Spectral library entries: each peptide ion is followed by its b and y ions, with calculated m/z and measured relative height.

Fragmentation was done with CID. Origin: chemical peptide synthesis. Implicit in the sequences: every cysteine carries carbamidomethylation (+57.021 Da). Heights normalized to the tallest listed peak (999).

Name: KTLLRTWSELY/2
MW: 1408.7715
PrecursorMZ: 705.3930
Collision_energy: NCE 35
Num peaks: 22
295.165 60 y2
424.208 10 y3
450.277 20 b7^2+
456.318 20 b4
477.738 10 y7^2+
493.793 30 b8^2+
511.240 20 y4
558.314 260 b9^2+
590.822 20 y9^2+
612.419 70 b5
614.856 999 b10^2+
641.346 30 y10^2+
713.467 20 b6
798.367 20 y6
899.546 90 b7
954.468 50 y7
986.578 30 b8
1067.552 50 y8
1115.621 110 b9
1180.636 90 y9
1228.705 30 b10
1281.684 170 y10

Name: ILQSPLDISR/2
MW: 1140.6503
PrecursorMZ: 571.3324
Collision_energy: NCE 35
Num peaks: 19
175.119 34 y1
227.175 207 b2
262.151 155 y2
350.703 103 y6^2+
355.234 224 b3
375.235 138 y3
442.266 224 b4
458.248 637 y8^2+
490.262 138 y4
514.790 155 y9^2+
539.319 310 b5
603.346 52 y5
652.403 34 b6
700.399 827 y6
767.430 52 b7
787.431 999 y7
880.514 86 b8
915.489 551 y8
967.546 69 b9

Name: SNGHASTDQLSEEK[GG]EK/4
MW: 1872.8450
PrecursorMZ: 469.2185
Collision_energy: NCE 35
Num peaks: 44
147.113 20 y1
173.436 20 y3^3+
202.082 80 b2
259.104 40 b3
276.155 70 y2
277.620 20 b6^2+
288.475 10 y6^3+
324.172 20 y4^2+
326.170 10 y7^3+
328.143 40 b7^2+
368.856 50 y8^3+
385.657 180 b8^2+
388.693 50 y5^2+
396.163 50 b4
407.198 40 y9^3+
432.209 659 y6^2+
440.881 260 y10^3+
449.686 989 b9^2+
488.751 340 y7^2+
493.570 30 y12^3+
506.228 150 b10^2+
518.293 160 y3
533.573 60 b14^3+
539.257 70 y13^3+
549.744 50 b11^2+
552.780 230 y8^2+
554.232 40 b6
558.264 999 y14^3+
576.587 40 b15^3+
596.278 350 y15^3+
610.294 60 y9^2+
614.265 60 b12^2+
647.336 250 y4
655.279 30 b7
660.818 60 y10^2+
678.787 30 b13^2+
704.334 20 y11^2+
739.852 40 y12^2+
770.306 30 b8
776.378 200 y5
863.411 170 y6
864.377 70 b15^2+
898.365 50 b9
976.495 10 y7

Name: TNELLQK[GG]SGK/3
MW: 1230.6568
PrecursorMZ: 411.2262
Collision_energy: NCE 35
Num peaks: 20
147.113 40 y1
204.134 110 y2
216.098 280 b2
267.156 200 y4^2+
291.166 659 y3
331.185 400 y5^2+
345.140 160 b3
387.727 769 y6^2+
444.269 380 y7^2+
458.225 350 b4
471.256 140 b7^2+
508.790 999 y8^2+
514.772 80 b8^2+
533.304 619 y4
543.283 60 b9^2+
565.812 430 y9^2+
571.309 290 b5
661.363 220 y5
699.367 60 b6
774.447 30 y6

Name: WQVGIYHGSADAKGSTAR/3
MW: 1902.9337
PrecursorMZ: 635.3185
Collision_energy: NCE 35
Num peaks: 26
310.180 20 y6^2+
315.145 140 b2
345.698 190 y7^2+
414.214 60 b3
434.236 10 y4
438.730 10 y9^2+
471.235 10 b4
491.257 180 y5
510.757 60 y11^2+
550.270 10 b10^2+
579.286 60 y12^2+
607.783 20 b11^2+
619.352 30 y6
643.302 10 b12^2+
660.818 100 y13^2+
690.389 40 y7
707.349 10 b13^2+
717.360 40 y14^2+
745.871 589 y15^2+
747.382 30 b6
795.405 999 y16^2+
859.434 50 y17^2+
865.418 20 b17^2+
884.441 20 b7
1020.507 10 y11
1214.559 40 b11

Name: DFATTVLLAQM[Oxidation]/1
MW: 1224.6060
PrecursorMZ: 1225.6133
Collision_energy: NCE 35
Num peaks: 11
478.233 100 y4
591.317 210 y5
635.304 80 b6
690.385 40 y6
748.388 270 b7
791.433 40 y7
861.472 669 b8
892.481 40 y8
932.509 999 b9
963.518 40 y9
1060.567 230 b10

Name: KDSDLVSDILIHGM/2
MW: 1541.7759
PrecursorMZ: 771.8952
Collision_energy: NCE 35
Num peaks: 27
244.129 30 b2
331.161 20 b3
344.139 450 y3
399.713 20 y7^2+
430.703 30 b8^2+
446.188 140 b4
457.223 110 y4
559.272 90 b5
570.307 150 y5
600.330 10 b11^2+
658.341 270 b6
668.859 679 b12^2+
683.391 240 y6
697.370 400 b13^2+
707.848 20 y13^2+
745.373 70 b7
798.418 80 y7
860.400 240 b8
885.450 470 y8
973.484 210 b9
984.518 250 y9
1086.568 320 b10
1097.602 190 y10
1199.652 999 b11
1212.629 30 y11
1299.661 90 y12
1414.688 110 y13

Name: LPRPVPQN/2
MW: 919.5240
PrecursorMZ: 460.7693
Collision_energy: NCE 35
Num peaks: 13
133.061 20 y1
261.119 20 y2
330.713 30 b6^2+
358.172 819 y3
367.245 150 b3
394.742 400 b7^2+
404.227 120 y7^2+
554.293 110 y5
563.366 999 b5
660.419 30 b6
710.394 20 y6
788.478 280 b7
807.447 10 y7

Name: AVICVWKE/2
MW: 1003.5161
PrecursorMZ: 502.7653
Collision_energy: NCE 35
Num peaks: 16
148.060 120 y1
171.113 160 b2
276.155 300 y2
284.197 110 b3
361.171 20 y5^2+
417.713 999 y6^2+
429.239 569 b7^2+
444.228 150 b4
462.235 270 y3
467.247 40 y7^2+
543.296 250 b5
561.303 180 y4
721.334 390 y5
729.375 729 b6
834.418 569 y6
857.470 659 b7

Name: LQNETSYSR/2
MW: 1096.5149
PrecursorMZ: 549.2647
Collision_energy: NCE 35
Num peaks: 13
242.150 240 b2
262.151 40 y2
356.193 40 b3
425.214 50 y3
485.235 90 b4
492.723 70 y8^2+
512.246 110 y4
586.283 30 b5
613.294 230 y5
673.315 20 b6
742.337 110 y6
836.378 10 b7
856.380 999 y7